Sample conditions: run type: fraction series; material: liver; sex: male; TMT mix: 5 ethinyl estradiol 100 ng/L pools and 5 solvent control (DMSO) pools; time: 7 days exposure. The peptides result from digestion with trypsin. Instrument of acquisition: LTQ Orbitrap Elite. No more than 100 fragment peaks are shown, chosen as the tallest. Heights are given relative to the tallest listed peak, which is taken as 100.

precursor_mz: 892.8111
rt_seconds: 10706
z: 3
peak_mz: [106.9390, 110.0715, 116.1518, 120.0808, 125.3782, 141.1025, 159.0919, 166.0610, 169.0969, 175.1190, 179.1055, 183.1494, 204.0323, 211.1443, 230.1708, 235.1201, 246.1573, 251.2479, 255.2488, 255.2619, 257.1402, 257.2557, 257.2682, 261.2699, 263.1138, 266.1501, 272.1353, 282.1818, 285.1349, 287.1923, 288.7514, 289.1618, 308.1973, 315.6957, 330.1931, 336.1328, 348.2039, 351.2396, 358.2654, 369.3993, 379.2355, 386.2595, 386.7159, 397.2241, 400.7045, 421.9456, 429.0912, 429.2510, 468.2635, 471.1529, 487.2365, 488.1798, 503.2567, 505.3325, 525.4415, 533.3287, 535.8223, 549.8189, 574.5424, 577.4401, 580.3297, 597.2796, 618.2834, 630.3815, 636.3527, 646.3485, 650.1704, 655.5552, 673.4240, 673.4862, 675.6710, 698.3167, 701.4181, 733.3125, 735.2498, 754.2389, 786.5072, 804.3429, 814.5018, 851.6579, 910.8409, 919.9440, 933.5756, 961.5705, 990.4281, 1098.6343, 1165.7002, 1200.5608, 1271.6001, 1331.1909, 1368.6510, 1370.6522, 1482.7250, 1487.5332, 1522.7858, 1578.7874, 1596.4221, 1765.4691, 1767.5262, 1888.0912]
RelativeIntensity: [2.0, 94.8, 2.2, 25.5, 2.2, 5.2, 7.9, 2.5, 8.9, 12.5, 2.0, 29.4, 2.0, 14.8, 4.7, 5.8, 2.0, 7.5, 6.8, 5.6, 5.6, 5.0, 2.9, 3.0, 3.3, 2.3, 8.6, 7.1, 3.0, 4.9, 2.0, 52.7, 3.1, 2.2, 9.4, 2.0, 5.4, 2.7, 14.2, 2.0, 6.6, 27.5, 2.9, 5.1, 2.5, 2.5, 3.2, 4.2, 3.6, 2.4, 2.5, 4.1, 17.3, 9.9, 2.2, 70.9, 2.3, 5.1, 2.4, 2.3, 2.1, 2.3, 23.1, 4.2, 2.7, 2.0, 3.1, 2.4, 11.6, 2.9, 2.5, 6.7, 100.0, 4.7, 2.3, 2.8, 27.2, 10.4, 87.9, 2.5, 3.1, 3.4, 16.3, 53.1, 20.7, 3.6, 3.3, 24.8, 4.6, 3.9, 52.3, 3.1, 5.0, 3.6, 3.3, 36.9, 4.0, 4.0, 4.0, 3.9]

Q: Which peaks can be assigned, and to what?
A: b5+ 701.4181, immonium H 110.0715, b6+ 814.5018, b3+ 533.3287, b7+ 961.5705, y2+ 289.1618, y12+ 1368.6510, y14+ 1578.7874, PL-CO internal 183.1494, b2+ 386.2595, a6+ 786.5072, immonium F 120.0808, y10+ 1200.5608, y5+ 618.2834, y8+ 990.4281, y4+ 503.2567, a7+ 933.5756, PL internal 211.1443, a2+ 358.2654, y1+ 175.1190, a5+ 673.4240, y7+ 804.3429, a3+ 505.3325, PA internal 169.0969, y2-NH3+ 272.1353, immonium W 159.0919, PAL internal 282.1818, PIWADD internal 698.3167, PLPA internal 379.2355, HP internal 235.1201, FH-CO internal 257.1402, HPL internal 348.2039, PA-CO internal 141.1025, b8++ 549.8189, PIW internal 397.2241, b1+ 287.1923, intact tag 230.1708, y6+ 733.3125, y11+ 1271.6001, b4+ 630.3815, FPAL internal 429.2510, WADD internal 488.1798, b8+ 1098.6343, APIW internal 468.2635, PLP internal 308.1973, FH internal 285.1349, PAPIWA internal 636.3527, PAP internal 266.1501

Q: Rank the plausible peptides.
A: [+229.1629]-GVFPALFHPLPAPIWADDVDNR
Confidence: very high, 99%
Competing matches: none close